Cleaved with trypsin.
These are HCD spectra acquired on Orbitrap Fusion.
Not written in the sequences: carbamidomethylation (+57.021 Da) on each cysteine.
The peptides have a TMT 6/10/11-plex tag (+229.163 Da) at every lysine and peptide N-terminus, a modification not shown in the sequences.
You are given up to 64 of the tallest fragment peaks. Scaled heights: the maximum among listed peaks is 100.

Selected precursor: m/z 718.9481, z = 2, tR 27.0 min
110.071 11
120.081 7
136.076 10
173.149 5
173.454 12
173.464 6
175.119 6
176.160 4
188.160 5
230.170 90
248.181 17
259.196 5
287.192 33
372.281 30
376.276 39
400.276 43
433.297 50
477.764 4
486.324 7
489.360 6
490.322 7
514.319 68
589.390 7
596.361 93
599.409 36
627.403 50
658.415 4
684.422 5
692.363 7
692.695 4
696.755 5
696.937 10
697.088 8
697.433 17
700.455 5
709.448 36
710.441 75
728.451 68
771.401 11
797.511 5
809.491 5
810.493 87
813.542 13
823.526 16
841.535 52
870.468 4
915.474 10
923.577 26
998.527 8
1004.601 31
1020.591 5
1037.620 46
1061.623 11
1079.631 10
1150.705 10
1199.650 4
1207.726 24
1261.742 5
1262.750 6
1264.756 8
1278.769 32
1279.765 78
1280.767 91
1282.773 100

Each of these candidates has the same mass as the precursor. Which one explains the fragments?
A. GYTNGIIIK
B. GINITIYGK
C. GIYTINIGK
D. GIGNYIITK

The answer is B, GINITIYGK. Matches (b and y ions) = 5 for A, 16 for B, 8 for C and 6 for D.

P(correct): 99%
Ions assigned:
136.08,imm Y
230.17,tag ion
259.20,a1
287.19,b1
372.28,a2
376.28,y1
400.28,b2
433.30,y2
486.32,a3
514.32,b3
596.36,y3
599.41,a4
627.40,b4
700.46,a5
709.45,y4
710.44,parent-NH3²⁺
728.45,b5
810.49,y5
813.54,a6
823.53,b6-H2O
841.54,b6
923.58,y6
1004.60,b7
1020.59,y7-NH3
1037.62,y7
1061.62,b8
1150.71,y8